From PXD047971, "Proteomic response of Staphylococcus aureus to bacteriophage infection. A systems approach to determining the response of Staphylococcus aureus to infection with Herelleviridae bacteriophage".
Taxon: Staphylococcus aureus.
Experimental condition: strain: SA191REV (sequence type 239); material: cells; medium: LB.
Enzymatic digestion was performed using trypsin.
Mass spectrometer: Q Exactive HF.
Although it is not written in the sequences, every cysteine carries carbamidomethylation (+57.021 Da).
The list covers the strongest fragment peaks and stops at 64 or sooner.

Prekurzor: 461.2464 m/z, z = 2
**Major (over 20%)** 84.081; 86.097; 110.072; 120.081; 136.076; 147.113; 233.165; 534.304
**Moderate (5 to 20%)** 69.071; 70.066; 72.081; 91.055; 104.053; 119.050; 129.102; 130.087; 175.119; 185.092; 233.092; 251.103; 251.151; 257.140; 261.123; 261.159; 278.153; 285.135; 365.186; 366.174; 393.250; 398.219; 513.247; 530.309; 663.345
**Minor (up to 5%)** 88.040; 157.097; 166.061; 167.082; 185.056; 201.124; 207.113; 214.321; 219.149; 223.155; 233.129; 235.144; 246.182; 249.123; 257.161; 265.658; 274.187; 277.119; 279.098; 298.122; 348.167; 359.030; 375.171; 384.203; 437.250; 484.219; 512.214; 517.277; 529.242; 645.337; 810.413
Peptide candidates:
1. YDIHFVK	moderate, 75%
Identified fragments:
mz,ion
147.113,y1
246.182,y2
393.250,y3
530.309,y4
265.658,y4++
279.098,b2
529.242,b4
129.102,y1-H2O
130.087,y1-NH3
251.103,a2
223.155,IH-CO internal
251.151,IH internal
257.140,HF-CO internal
285.135,HF internal
384.203,HFV internal
398.219,IHF internal
513.247,DIHF internal
72.081,V immonium
84.081,K-NH3 immonium
86.097,L/I immonium
88.040,D immonium
110.072,H immonium
120.081,F immonium
136.076,Y immonium